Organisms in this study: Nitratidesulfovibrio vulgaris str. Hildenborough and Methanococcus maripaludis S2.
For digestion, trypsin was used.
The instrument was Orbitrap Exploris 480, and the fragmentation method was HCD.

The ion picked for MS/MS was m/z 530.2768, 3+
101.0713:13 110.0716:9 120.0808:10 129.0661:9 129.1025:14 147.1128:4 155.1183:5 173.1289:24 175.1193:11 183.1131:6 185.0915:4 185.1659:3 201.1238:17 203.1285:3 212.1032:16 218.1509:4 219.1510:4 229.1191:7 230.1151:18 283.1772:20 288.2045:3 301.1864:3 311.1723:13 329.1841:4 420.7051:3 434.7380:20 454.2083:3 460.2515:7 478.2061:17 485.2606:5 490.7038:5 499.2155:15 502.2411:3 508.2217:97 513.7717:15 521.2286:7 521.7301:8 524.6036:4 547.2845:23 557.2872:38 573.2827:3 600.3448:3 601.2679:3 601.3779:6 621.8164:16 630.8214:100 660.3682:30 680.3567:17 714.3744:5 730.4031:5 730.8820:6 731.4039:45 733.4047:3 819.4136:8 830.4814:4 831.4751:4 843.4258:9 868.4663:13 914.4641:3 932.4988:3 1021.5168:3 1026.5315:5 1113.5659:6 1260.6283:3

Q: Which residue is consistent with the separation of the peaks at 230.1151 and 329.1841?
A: For a gap of 99.0690, the match is valine (V), with residue mass 99.0684.

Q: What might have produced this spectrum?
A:
- GATVFSGTHALSGVER 0.99

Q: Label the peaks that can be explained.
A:
- a2, 101.0713
- Imm-H, 110.0716
- Imm-F, 120.0808
- b2, 129.0661
- internal TV-28, 173.1289
- y1, 175.1193
- internal TV-18, 183.1131
- internal TV, 201.1238
- b3-18, 212.1032
- internal VE, 229.1191
- b3, 230.1151
- a4, 301.1864
- b4-18, 311.1723
- b4, 329.1841
- b9-18^2, 420.7051
- y8^2, 434.7380
- y4, 460.2515
- y9^2, 485.2606
- y10^2, 513.7717
- precursor-17^3, 524.6036
- y5, 547.2845
- y11^2, 557.2872
- y12-18^2, 621.8164
- y12^2, 630.8214
- y6, 660.3682
- y13^2, 680.3567
- y7-17, 714.3744
- y14^2, 730.8820
- y7, 731.4039
- y8, 868.4663
- y10, 1026.5315
- y11, 1113.5659
- y12, 1260.6283

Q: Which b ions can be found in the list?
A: b2, b3 and b4.

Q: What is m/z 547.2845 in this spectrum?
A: That's y5 at m/z 547.2845, in other words the last 5 residues (SGVER), charge 1+.

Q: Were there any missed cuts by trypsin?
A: No missed sites.